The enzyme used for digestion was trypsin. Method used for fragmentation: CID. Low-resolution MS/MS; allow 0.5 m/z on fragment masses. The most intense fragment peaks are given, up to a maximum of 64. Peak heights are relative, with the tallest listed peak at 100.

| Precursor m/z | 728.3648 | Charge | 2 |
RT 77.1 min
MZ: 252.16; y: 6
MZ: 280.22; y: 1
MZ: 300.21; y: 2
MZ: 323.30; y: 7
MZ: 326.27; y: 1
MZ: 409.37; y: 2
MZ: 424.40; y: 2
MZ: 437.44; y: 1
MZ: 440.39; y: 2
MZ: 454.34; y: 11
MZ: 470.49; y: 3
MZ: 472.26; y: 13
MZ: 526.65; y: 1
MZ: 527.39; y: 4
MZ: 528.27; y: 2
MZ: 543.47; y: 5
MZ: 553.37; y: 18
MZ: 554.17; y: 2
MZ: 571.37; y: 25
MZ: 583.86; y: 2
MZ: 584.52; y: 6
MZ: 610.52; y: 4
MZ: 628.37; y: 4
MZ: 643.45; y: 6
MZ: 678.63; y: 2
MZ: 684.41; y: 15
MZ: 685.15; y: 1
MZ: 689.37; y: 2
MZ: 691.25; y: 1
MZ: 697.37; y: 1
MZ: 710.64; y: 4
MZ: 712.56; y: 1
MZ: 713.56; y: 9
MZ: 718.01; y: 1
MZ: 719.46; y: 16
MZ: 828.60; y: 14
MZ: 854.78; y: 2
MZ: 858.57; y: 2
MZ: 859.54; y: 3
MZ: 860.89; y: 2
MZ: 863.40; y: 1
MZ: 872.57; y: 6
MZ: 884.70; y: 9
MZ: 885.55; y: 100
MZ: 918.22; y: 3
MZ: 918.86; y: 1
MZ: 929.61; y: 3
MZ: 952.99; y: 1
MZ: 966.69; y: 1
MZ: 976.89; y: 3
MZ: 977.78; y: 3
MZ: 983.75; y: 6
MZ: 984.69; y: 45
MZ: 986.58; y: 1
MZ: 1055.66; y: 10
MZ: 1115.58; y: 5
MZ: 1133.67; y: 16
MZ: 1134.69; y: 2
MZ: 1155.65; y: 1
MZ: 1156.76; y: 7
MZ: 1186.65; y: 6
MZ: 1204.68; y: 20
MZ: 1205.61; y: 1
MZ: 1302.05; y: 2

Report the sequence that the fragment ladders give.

The precursor at m/z 728.3648 with charge 2+ has a neutral mass of 1454.715 Da.

Take water plus a proton (19.018) as the start and read the y series from the C-terminus:
y(n) 252.16: +233.14 = an unresolved gap
y(n) 323.30: +71.14 = A
y(n) 470.49: +147.19 = F
y(n) 527.39: +56.90 = G
y(n) 584.52: +57.13 = G
y(n) 713.56: +129.04 = E
y(n) 828.60: +115.04 = D
y(n) 885.55: +56.95 = G
y(n) 984.69: +99.14 = V
y(n) 1055.66: +70.97 = A
y(n) 1156.76: +101.10 = T
Step from the last y ion to MH+: 298.96 = a gap that could be L/I + W

b ions in order from the N-terminus, measured from a proton (1.007):
b(n) 472.26: +471.25 = an unresolved gap
b(n) 571.37: +99.11 = V
b(n) 628.37: +57.00 = G
b(n) 872.57: +244.20 = a gap that could be D + E, or F + P, or L/I + M, or M(+15.99) + P
b(n) 929.61: +57.04 = G
b(n) 1133.67: +204.06 = a gap that could be F + G, or G + M(+15.99)
b(n) 1204.68: +71.01 = A
What remains between the final b ion and the whole peptide (MH+, less water)? 233.03 = an unresolved gap

Result: [gap 298.96]TAVGDEGGFA[gap 233.14], incomplete where a mass is shown.

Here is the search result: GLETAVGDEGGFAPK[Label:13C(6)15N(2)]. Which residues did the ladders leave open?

GLE weighs 299.148, for the gap of 298.96.
PK[Label:13C(6)15N(2)] weighs 233.162, for the gap of 233.14.
Peptide mass: 1454.713 Da (calculated).

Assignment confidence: near certain
Peak identities: {"885.55": "y9", "984.69": "y10", "571.37": "b6", "1204.68": "b13", "553.37": "b6-H2O", "719.46": "parent-H2O 2+", "1133.67": "b12", "828.60": "y8", "472.26": "b5", "454.34": "b5-H2O", "1055.66": "y11", "713.56": "y7", "323.30": "y3", "1156.76": "y12", "252.16": "y2", "643.45": "y13 2+", "584.52": "y6", "1186.65": "b13-H2O", "872.57": "b9", "1115.58": "b12-H2O", "543.47": "a6", "628.37": "b7", "527.39": "y5", "610.52": "b7-H2O", "470.49": "y4", "929.61": "b10", "1134.69": "b12 isotope", "528.27": "y5 isotope", "1205.61": "b13 isotope"}